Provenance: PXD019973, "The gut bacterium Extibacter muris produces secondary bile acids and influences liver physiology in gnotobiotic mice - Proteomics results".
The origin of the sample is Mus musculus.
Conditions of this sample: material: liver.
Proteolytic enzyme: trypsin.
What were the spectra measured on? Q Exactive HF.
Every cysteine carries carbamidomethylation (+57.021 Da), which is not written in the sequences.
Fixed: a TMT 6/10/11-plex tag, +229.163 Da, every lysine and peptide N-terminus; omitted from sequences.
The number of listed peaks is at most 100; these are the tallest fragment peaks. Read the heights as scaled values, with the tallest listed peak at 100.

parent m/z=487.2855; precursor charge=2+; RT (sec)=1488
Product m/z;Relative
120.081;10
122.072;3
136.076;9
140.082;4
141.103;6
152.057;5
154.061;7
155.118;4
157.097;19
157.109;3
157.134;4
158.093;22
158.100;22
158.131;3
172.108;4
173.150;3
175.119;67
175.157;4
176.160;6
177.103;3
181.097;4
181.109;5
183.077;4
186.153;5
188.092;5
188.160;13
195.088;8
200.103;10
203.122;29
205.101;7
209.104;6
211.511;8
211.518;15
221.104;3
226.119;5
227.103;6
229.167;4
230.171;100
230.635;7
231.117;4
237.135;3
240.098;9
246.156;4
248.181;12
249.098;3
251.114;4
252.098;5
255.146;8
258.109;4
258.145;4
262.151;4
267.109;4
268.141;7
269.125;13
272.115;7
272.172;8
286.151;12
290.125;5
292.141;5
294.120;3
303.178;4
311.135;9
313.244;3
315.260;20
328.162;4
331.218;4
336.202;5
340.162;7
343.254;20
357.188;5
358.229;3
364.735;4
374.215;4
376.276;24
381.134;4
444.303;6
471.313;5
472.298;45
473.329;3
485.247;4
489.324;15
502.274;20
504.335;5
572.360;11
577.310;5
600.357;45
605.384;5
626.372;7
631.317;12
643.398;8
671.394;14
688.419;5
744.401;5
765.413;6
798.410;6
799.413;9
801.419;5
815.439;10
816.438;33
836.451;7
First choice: ELQAGAR
How sure: 60%
Lower-ranked matches: LEQAGAR (confidence 30%)
Peak assignments (first sequence):
y1-H2O	157.109
y1-NH3	158.093
y1	175.119
internal-AGA	200.103
tag ion	230.171
y2	246.156
y3-NH3	286.151
y3	303.178
internal-QAGA	328.162
a1	331.218
y4-NH3	357.188
y4	374.215
a2	444.303
b2	472.298
y5-NH3	485.247
y5	502.274
a3	572.360
b3	600.357
a4	643.398
b4	671.394